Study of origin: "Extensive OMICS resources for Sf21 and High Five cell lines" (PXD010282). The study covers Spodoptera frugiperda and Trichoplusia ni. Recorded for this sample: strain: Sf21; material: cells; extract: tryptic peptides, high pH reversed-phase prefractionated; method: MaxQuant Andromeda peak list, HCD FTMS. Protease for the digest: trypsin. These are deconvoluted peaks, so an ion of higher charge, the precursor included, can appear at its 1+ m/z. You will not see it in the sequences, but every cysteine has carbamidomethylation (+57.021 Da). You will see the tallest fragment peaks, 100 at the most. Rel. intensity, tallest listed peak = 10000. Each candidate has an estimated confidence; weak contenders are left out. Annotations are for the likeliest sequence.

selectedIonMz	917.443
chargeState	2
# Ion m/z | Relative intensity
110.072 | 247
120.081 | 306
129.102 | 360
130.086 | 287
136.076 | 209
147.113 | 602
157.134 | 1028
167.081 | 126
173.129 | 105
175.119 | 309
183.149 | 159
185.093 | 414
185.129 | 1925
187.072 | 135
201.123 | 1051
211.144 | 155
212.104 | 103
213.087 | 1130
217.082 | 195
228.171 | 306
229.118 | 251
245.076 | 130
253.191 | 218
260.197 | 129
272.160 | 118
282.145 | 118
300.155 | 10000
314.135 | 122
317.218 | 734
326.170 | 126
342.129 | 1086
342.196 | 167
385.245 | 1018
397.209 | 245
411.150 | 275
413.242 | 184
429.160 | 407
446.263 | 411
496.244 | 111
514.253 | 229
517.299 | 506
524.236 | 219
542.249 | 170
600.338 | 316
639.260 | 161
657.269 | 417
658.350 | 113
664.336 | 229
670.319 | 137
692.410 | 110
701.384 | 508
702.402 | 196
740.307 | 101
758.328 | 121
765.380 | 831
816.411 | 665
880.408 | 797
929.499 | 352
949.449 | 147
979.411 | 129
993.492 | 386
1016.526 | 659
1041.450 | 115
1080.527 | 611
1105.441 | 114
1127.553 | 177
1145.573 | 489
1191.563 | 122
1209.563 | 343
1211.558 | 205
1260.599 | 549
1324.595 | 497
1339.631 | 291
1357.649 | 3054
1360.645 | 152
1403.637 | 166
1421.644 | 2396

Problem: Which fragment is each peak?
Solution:
- y1 +K, 147.113
- y2 +L, 260.197
- y3 +G, 317.218
- y4 +E, 446.263
- y5 +A, 517.299
- y6 +M(ox), 664.336
- y7 +T, 765.380
- y8 +D, 880.408
- y9 +L, 993.492
- y10 +S, 1080.527
- y11 +E, 1209.563
- y12 +D, 1324.595
- y13 +P, 1421.644
- b2 +LA, 185.129
- b3 +D, 300.155
- b4 +L, 413.242
- y1-H2O, 129.102
- y1-NH3, 130.086
- y6-CH4SO, 600.338
- y7-CH4SO, 701.384
- y8-CH4SO, 816.411
- y9-CH4SO, 929.499
- y10-CH4SO, 1016.526
- y11-CH4SO, 1145.573
- y11-H2O, 1191.563
- y12-CH4SO, 1260.599
- y13-CH4SO, 1357.649
- y13-H2O, 1403.637
- b3-H2O, 282.145
- a2, 157.134
- a3, 272.160
- a4, 385.245
- int SL-CO, 173.129
- int LP-CO, 183.149
- int PD-CO, 185.093
- int AD, 187.072
- int SL, 201.123
- int LP, 211.144
- int PD, 213.087
- int ES, 217.082
- int DL, 229.118
- int DE, 245.076
- int DLP, 326.170
- int PDE, 342.129
- int ADLP, 397.209
- int PDES, 429.160
- int PDESL, 542.249
- int PDESLD, 657.269

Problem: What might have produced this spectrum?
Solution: LADLPDESLDTM(ox)AEGLK
Confidence: 0.99

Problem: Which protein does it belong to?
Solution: Muscle-specific protein 300 kDa isoform X1 (LOC118265080, A0A9R0F4L3, Spodoptera frugiperda), residues 11694 to 11710; it is shared, with other genes numbering 1.

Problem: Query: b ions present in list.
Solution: b2, b3 and b4.

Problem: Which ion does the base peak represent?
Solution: The identity of the m/z 300.155 peak is b3: the first 3 residues (LAD), charge 1+.

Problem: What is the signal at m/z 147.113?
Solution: Ion y1 is the peak at m/z 147.113: the last residue (K), charge 1+.